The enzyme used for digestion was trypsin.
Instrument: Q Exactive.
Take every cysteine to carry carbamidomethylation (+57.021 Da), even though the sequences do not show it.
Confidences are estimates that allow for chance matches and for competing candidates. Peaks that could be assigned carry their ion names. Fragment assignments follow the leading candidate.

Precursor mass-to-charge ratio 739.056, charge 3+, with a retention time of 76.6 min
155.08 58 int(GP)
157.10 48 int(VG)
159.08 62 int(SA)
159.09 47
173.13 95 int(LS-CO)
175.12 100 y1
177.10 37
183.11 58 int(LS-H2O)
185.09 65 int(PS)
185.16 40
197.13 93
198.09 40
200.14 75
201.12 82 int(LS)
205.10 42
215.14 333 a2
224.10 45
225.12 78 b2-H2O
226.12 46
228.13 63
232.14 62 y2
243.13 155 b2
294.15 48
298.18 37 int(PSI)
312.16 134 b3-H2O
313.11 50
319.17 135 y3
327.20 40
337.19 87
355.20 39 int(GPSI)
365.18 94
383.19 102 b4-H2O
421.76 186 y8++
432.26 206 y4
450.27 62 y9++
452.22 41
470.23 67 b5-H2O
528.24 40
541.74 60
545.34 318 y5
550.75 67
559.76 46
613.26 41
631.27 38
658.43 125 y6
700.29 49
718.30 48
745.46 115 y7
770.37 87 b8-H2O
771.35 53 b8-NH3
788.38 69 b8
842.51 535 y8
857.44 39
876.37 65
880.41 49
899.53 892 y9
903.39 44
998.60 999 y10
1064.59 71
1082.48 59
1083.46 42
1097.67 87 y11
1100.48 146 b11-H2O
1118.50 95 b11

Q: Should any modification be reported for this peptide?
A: None to report.

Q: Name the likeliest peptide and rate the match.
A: ELSASSNVDNTVVGPSILISGR
Estimated confidence: near certain, 99%

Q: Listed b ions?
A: b2, b8 and b11.

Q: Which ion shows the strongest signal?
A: The peak at m/z 998.60 comes from y10, that is, the last 10 residues (VGPSILISGR), charge 1+.

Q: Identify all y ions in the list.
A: y1, y2, y3, y4, y5, y6, y7, y8, y9, y10 and y11.

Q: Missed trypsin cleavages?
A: The peptide contains none.